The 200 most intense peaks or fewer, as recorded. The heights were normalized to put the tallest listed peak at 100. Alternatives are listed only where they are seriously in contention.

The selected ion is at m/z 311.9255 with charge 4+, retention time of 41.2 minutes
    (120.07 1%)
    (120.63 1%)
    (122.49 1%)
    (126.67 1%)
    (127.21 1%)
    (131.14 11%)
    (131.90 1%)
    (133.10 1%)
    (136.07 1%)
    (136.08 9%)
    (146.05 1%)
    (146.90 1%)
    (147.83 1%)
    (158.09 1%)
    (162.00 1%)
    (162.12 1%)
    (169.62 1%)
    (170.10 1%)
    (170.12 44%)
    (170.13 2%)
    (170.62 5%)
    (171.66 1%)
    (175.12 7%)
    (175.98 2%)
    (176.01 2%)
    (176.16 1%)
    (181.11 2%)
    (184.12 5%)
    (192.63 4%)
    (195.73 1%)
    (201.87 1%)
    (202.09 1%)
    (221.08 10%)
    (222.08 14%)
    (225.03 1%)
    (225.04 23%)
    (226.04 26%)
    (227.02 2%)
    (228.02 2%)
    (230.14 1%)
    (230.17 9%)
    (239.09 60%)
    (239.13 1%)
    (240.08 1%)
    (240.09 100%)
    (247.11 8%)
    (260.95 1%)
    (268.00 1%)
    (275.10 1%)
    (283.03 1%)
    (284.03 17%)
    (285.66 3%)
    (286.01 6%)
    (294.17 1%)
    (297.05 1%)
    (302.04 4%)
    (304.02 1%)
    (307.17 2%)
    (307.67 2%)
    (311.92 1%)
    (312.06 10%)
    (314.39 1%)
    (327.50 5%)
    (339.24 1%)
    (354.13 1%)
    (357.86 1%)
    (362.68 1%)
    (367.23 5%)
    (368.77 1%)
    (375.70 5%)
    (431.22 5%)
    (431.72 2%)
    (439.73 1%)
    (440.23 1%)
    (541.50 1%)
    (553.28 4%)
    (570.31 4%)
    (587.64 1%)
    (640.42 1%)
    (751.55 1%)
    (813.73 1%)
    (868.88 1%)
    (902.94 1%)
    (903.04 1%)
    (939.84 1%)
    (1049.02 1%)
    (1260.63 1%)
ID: [TMT6plex]-HQYQQRR (high)
Modified residues: a TMT 6/10/11-plex tag on the N-terminus
Molecular formula: C50[13C]4H86N19[15N]O14
Error: -0.6 ppm
Backbone bonds with an ion: 5 of 6
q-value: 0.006
Protein match: Eukaryotic translation initiation factor 3 subunit H (EIF3H, O15372)
Neutral mass: 1243.673 Da
Peaks accounted for: {"131.14": "tag reporter", "136.08": "imm(Y)", "158.09": "y1-NH3", "175.12": "y1", "184.12": "b1++", "230.14": "y3++", "230.17": "cleaved tag", "285.66": "y4-NH3++", "294.17": "y4++", "307.67": "p-NH3++++", "339.24": "a1", "367.23": "b1", "375.70": "y5++", "431.22": "y6-NH3++", "431.72": "y6-NH3++ 13C", "439.73": "y6++", "440.23": "y6++ 13C", "570.31": "y4-NH3"}

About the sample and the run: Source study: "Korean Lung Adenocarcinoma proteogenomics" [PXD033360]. Biological source: Homo sapiens. Recorded for this sample: material: lung tissue; clinical group: never-smoker lung adenocarcinoma without EGFR or ALK alteration; extract: tryptic peptides, high-pH reversed-phase fraction, global proteome; fraction: 10. Proteolysis was carried out with trypsin. MS2 spectra: HCD, acquired on Q Exactive.